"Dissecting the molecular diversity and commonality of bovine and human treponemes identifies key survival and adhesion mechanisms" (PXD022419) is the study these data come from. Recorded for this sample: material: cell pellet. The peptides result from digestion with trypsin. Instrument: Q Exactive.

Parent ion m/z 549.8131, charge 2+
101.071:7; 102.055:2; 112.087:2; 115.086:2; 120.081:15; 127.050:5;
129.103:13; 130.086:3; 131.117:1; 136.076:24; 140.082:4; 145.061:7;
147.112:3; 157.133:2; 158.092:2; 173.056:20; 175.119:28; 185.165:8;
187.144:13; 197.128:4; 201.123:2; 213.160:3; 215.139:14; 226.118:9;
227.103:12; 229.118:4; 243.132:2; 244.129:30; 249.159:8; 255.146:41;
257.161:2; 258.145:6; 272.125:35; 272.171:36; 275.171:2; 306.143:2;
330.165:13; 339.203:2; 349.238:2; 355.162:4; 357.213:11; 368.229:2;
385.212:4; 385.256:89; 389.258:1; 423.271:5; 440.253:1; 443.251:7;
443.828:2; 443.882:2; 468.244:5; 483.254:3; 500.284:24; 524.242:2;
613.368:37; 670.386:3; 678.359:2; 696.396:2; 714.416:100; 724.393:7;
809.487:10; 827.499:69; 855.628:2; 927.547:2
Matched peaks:
y1 +R: 175.119
y2 +P: 272.171
y3 +I: 385.256
y4 +D: 500.284
y5 +I: 613.368
y6 +T: 714.416
y7 +L: 827.499
b2 +N(+0.98)G: 173.056
b3 +V: 272.125
b4 +L: 385.212
y1-NH3: 158.092
y2-NH3: 255.146
y3-NH3: 368.229
y4-NH3: 483.254
y7-H2O: 809.487
b5-H2O: 468.244
a2: 145.061
a3: 244.129
a4: 357.213
internal VL-CO: 185.165
internal LT-CO: 187.144
internal LT-H2O: 197.128
internal ID-CO: 201.123
internal VL: 213.160
internal LT: 215.139
internal ID: 229.118
internal TID: 330.165
internal LTID: 443.251
Imm-R-NH3: 112.087
ID: N(+0.98)GVLTIDIPR - 99%
Modified residues: deamidation on N1 | Chemical formula: C48H83N13O16 | Monoisotopic mass: 1097.6081 Da | Error: +3.2 ppm | Protein match: Hsp20/alpha crystallin family protein (FUT82_15025, A0A0B7GWC2)